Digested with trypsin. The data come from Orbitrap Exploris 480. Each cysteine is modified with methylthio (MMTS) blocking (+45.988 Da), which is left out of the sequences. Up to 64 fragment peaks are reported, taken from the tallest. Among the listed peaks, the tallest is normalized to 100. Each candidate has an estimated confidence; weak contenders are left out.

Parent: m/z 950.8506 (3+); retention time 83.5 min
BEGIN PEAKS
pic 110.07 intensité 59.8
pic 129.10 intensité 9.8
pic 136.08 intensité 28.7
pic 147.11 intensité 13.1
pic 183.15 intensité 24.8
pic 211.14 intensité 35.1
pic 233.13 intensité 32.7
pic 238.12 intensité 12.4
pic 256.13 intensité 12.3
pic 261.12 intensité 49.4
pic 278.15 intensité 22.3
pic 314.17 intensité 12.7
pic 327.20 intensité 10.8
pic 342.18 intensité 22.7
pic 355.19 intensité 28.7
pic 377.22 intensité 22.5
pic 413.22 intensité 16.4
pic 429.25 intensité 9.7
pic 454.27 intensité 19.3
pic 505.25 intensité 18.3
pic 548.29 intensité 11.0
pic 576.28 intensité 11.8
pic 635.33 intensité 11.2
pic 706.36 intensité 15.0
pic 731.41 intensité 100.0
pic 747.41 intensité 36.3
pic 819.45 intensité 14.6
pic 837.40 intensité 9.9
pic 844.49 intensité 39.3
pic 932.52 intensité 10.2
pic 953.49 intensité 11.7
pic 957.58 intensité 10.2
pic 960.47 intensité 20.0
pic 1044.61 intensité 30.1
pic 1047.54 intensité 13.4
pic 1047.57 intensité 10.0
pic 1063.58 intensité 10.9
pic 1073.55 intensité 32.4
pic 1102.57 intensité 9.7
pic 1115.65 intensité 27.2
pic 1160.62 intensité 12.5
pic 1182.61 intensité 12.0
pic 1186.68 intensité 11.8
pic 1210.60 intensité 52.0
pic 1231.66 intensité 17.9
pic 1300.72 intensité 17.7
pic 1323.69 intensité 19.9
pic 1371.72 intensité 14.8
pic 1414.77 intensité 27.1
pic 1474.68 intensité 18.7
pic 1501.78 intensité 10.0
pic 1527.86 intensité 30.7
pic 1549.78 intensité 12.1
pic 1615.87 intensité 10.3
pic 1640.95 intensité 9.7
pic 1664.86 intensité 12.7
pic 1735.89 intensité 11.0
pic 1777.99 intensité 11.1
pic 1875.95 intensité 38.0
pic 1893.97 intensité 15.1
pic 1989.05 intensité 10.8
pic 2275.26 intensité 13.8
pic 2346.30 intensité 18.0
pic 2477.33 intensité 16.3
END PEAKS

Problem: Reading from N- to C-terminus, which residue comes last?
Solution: Lysine (K).

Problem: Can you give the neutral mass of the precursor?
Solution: 2849.530 Da, from (m/z − 1.00728) × 3.

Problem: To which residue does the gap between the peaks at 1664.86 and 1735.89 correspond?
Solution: The separation is 71.03, consistent with alanine (A) at residue mass 71.04.

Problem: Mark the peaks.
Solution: {"imm(H)": 110.07, "y1-H2O": 129.10, "imm(Y)": 136.08, "y1": 147.11, "int PL-CO": 183.15, "int PL": 211.14, "a2": 233.13, "int PSA-H2O": 238.12, "int PSA": 256.13, "b2": 261.12, "y2": 278.15, "int PLM": 342.18, "int PSAV": 355.19, "y3": 377.22, "int PLMA": 413.22, "int PSAVV": 454.27, "b4": 505.25, "a5": 548.29, "b5": 576.28, "y7": 731.41, "y8": 844.49, "y9": 957.58, "b10": 960.47, "y10": 1044.61, "b11": 1073.55, "y11": 1115.65, "a12": 1182.61, "y12": 1186.68, "b12": 1210.60, "y13": 1300.72, "b13": 1323.69, "y14": 1414.77, "y15": 1527.86, "y16": 1640.95, "b16": 1664.86, "b17": 1735.89, "y17": 1777.99, "b19-H2O": 1875.95, "b19": 1893.97, "b20-H2O": 1989.05, "y23": 2275.26, "y24": 2346.30, "y25": 2477.33}

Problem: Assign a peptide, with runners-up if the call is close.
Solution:
  YPLMAGAAANIHIINNAASILPSAVVMK - secure, 99%

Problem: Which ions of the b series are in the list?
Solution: b2, b4, b5, b10, b11, b12, b13, b16, b17 and b19.

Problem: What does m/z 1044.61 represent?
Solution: The annotation at m/z 1044.61 is y10, which stands for the last 10 residues (SILPSAVVMK), charge 1+.

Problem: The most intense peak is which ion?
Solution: The signal at m/z 731.41 is annotated y7: the last 7 residues (PSAVVMK), charge 1+.

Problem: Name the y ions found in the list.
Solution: y1, y2, y3, y7, y8, y9, y10, y11, y12, y13, y14, y15, y16, y17, y23, y24 and y25.